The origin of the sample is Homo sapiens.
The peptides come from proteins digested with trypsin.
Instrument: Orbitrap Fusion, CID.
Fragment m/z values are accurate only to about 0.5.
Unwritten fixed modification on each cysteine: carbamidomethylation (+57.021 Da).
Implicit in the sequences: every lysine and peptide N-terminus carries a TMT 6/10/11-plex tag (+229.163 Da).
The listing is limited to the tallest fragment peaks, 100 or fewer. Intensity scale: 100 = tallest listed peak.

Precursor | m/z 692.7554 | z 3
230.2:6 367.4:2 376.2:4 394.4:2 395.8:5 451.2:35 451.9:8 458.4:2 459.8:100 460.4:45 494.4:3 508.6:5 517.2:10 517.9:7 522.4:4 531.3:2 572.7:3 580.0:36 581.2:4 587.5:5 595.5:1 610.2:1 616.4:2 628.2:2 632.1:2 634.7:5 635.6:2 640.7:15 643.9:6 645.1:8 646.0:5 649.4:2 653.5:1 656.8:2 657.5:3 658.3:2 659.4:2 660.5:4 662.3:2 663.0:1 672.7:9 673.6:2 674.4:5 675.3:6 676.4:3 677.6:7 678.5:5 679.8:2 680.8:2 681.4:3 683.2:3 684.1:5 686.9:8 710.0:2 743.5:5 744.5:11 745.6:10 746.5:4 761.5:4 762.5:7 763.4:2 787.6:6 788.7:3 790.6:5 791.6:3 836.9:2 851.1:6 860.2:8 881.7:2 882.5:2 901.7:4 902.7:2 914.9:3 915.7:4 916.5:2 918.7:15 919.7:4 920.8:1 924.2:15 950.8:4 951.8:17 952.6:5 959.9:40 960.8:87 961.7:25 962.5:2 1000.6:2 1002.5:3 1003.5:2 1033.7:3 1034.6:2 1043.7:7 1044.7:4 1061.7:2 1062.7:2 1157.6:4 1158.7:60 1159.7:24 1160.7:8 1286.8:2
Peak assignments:
y(1) 376.2
y(3) 790.6
y(4) 918.7
y(4)++ 459.8
y(5) 1033.7
y(5)++ 517.2
b(1) 587.5
b(3) 787.6
b(5) 915.7
b(5)++ 458.4
b(6) 1043.7
b(6)++ 522.4
b(7) 1158.7
b(7)++ 580.0
b(8) 1286.8
b(9)++ 672.7
b(10)++ 851.1
b(2)-H2O 640.7
b(3) iso1 788.7
y(3) iso1 791.6
y(4) iso1 919.7
y(5) iso1 1034.6
b(6) iso1 1044.7
b(7) iso1 1159.7
Assignment: KAEGAQN[Deamidated]QGKK
Probability correct: 0.98
Modifications: deamidation on N7; Formula: C79[13C]16H162N20[15N]4O26; Precursor error: -3.2 ppm; Source protein: Ribosome-binding protein 1 (RRBP1, Q9P2E9); Order not shown by the fragments: A2-E3, G4-A5